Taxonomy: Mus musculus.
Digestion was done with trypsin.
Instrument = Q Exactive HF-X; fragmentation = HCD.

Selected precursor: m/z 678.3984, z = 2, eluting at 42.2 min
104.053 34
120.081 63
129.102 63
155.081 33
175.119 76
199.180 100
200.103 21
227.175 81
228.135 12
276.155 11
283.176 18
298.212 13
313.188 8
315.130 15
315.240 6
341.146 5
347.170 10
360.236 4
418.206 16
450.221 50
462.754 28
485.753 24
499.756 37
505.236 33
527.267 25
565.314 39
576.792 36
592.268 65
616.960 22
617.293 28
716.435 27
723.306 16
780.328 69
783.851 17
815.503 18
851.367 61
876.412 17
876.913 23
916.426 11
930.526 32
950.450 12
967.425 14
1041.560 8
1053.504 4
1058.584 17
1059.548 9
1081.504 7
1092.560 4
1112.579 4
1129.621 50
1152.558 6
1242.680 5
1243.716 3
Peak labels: 276.155 -> y2, 716.435 -> y6, 815.503 -> y7, 930.526 -> y8, 1058.584 -> y9, 1129.621 -> y10, 565.314 -> y10²⁺, 227.175 -> b2, 298.212 -> b3, 129.102 -> y1-H2O, 1041.560 -> y9-NH3, 199.180 -> a2, 313.188 -> internal LAQ, 315.130 -> internal AQD
Candidate sequences:
1. ILAQDVAQLKEK (99%)
Elemental formula: C60H106N16O19
Mass error: +0.2 ppm
Share of listed intensity explained: 34%
Backbone bonds with an ion: 6 of 11
Observed mass: 1354.782 Da
Order not shown by the fragments: A7-K10, E11-K12